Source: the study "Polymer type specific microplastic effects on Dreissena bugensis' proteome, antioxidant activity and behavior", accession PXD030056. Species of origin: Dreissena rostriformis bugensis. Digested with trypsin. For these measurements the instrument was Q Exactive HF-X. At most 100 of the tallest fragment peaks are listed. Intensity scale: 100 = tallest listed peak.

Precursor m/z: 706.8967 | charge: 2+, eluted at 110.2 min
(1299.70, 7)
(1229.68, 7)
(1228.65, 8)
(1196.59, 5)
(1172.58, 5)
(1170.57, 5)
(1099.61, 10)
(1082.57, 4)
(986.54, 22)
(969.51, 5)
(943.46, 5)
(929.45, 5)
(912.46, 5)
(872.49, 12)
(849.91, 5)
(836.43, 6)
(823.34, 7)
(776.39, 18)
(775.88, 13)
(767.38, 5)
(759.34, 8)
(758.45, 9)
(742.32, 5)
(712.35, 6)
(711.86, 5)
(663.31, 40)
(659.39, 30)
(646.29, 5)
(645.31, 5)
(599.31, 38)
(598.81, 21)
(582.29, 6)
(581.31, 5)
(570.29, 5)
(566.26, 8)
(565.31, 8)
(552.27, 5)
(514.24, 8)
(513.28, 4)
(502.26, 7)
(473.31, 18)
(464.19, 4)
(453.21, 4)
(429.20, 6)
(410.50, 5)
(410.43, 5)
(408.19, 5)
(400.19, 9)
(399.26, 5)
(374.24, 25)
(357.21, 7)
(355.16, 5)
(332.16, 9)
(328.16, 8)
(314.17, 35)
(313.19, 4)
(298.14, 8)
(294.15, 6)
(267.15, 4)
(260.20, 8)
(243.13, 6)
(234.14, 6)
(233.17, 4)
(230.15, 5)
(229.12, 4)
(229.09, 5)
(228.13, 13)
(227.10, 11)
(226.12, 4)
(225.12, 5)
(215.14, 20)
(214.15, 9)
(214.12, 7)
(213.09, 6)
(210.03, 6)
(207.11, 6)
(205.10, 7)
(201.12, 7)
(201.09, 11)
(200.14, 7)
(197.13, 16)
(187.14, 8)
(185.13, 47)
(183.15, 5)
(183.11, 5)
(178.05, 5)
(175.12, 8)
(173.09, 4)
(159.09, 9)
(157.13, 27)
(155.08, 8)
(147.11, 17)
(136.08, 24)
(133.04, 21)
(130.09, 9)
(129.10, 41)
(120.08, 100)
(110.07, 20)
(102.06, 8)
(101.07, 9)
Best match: IAEINNVWVNLK
Match probability: 99%
Also possible: none close
Mods: none
Chemical formula: C65H105N17O18
Calculated monoisotopic mass: 1411.7823 Da
Explained intensity: 34%
Protein: Uncharacterized protein (DPMN_099615, A0A9D4LEF6)
Precursor neutral mass: 1411.779 Da
Residues whose order the peaks leave open: none
Peak annotations:
185.13: b2
129.10: y1-18
314.17: b3
659.39: y5
157.13: a2
374.24: y3
986.54: y8
473.31: y4
147.11: y1
872.49: y7
1099.61: y9
758.45: y6
400.19: int(NVW)
130.09: y1-17
159.09: imm W
328.16: int(NNV)
102.06: imm E
514.24: int(NNVW)
1228.65: y10
260.20: y2
357.21: y3-17
1299.70: y11
969.51: y8-17
513.28: int(WVNL)
Apparently also in the isolation window: FDKDGVLHGINPEAGFFGVC[Carbamidomethyl]PGTNM[Oxidation]K [z=4] - y2 294.15, y3 408.19, y5 566.26, y6 663.31, y7 823.34, b8 912.46